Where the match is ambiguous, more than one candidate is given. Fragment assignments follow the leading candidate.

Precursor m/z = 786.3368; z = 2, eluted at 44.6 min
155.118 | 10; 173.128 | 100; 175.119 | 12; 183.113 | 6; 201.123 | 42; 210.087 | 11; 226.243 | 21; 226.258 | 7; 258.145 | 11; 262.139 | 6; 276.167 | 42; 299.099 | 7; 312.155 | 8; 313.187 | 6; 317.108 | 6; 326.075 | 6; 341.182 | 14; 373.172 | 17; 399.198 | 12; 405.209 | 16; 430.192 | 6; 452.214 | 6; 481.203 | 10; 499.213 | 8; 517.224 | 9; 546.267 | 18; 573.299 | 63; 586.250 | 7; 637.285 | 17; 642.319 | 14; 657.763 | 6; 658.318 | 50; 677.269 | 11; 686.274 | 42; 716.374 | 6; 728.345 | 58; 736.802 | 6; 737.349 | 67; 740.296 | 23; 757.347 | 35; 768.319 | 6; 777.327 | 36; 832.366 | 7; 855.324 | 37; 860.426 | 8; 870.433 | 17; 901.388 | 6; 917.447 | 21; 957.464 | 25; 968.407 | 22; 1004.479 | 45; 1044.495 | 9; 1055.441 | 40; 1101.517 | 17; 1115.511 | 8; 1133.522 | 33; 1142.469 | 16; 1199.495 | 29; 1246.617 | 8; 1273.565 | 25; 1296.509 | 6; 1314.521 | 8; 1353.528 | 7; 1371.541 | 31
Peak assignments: 175.119 -> y1, 276.167 -> y2, 405.209 -> y3, 573.299 -> y5, 740.296 -> y6, 855.324 -> y7, 968.407 -> y8, 1055.441 -> y9, 1142.469 -> y10, 1199.495 -> y11, 1314.521 -> y12, 657.763 -> y12^2+, 1371.541 -> y13, 686.274 -> y13^2+, 201.123 -> b2, 258.145 -> b3, 373.172 -> b4, 430.192 -> b5, 517.224 -> b6, 832.366 -> b9, 1296.509 -> b13, 642.319 -> y6-H3PO4, 757.347 -> y7-H3PO4, 870.433 -> y8-H3PO4, 957.464 -> y9-H3PO4, 1044.495 -> y10-H3PO4, 1101.517 -> y11-H3PO4, 1273.565 -> y13-H3PO4, 1353.528 -> y13-H2O, 637.285 -> y13-H3PO4^2+, 677.269 -> y13-H2O^2+, 183.113 -> b2-H2O, 499.213 -> b6-H2O, 586.250 -> b7-H2O, 901.388 -> b10-H3PO4, 173.128 -> a2, 737.349 -> p-H3PO4^2+, 777.327 -> p-H2O^2+, 317.108 -> int. GDGS
ID: SLGDGSSLDS(+79.97)PAETR, probability 99%
Modified residues: phosphorylation on S10; Mass error: +5.0 ppm; Backbone bonds with an ion: 12 of 14; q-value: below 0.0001; Measured neutral mass: 1570.659 Da

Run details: Biological source: Arabidopsis thaliana. Sample conditions: strain: Col-0; genotype: wild type; material: root; treatment: abscisic acid (ABA); dose: 50 µM; time: 0 min; extract: phosphopeptide enrichment (HAMMOC). Protease for the digest: trypsin. The instrument was Q Exactive, and the fragmentation method was HCD.